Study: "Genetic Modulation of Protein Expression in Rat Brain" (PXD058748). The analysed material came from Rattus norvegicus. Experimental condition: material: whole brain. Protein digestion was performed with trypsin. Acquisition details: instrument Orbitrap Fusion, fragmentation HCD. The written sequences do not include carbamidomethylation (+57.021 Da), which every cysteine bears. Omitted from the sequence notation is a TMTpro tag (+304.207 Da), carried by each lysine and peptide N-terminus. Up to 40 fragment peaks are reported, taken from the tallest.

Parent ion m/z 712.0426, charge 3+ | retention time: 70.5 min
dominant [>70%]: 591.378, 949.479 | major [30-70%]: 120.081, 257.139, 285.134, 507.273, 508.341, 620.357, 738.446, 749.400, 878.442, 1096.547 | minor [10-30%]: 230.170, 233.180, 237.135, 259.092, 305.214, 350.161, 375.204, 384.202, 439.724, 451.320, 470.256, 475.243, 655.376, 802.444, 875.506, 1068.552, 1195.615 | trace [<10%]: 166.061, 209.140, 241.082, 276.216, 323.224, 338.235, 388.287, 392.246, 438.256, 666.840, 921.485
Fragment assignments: [(120.081, "imm. F"), (209.140, "int. VH-CO"), (237.135, "int. VH"), (241.082, "int. EE-H2O"), (257.139, "int. HF-CO"), (259.092, "int. EE"), (285.134, "int. HF"), (305.214, "cleaved tag"), (384.202, "int. FVH"), (392.246, "b1"), (438.256, "y5-CH4SO^2"), (451.320, "y1"), (470.256, "y5^2"), (507.273, "b2"), (508.341, "y2"), (591.378, "y3-CH4SO"), (620.357, "b3"), (655.376, "y3"), (666.840, "b9^2"), (738.446, "y4-CH4SO"), (749.400, "b4"), (802.444, "y4"), (875.506, "y5-CH4SO"), (878.442, "b5"), (921.485, "a6"), (949.479, "b6"), (1068.552, "a7"), (1096.547, "b7"), (1195.615, "b8")]
Possible sequences:
  SDLEEAFVHFM[+15.9949]GK, confident, 99%
Modified residues: oxidation on M11
Chemical formula: C84[13C]14H150N18[15N]4O28S
Precursor mass error: -0.1 ppm
Share of listed intensity explained: 87%
Cleavages seen: 12 of 12
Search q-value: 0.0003
Protein's organism: Rattus norvegicus
Observed mass: 2133.106 Da